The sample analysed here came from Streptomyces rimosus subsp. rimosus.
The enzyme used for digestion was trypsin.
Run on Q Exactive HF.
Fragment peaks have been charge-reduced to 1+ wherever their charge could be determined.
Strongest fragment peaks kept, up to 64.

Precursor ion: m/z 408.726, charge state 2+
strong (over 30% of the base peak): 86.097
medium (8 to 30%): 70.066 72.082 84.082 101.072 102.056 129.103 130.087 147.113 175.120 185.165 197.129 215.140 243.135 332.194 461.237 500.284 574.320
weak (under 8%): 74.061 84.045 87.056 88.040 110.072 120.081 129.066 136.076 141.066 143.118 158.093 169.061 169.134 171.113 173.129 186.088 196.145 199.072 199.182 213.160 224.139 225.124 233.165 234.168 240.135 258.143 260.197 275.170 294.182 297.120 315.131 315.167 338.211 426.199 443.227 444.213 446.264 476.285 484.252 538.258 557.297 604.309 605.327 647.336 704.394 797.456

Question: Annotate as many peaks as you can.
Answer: 84.045 (imm(E-H2O)) | 84.082 (imm(K-NH3)) | 86.097 (imm(L/I)) | 101.072 (imm(Q)) | 102.056 (a1) | 129.103 (y1-H2O) | 130.087 (y1-NH3) | 147.113 (y1) | 158.093 (internal-GQ-CO) | 186.088 (internal-GQ) | 215.140 (a2) | 225.124 (b2-H2O) | 243.135 (b2) | 258.143 (y2-NH3) | 275.170 (y2) | 297.120 (internal-EGQ-H2O) | 315.131 (internal-EGQ) | 315.167 (y3-NH3) | 332.194 (y3) | 338.211 (b3-H2O) | 443.227 (y4-H2O) | 444.213 (y4-NH3) | 461.237 (y4) | 557.297 (y5-NH3) | 574.320 (y5)

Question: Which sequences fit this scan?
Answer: ELLEGQK
Confidence: very strong, 99%

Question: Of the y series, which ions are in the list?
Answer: y1, y2, y3, y4 and y5.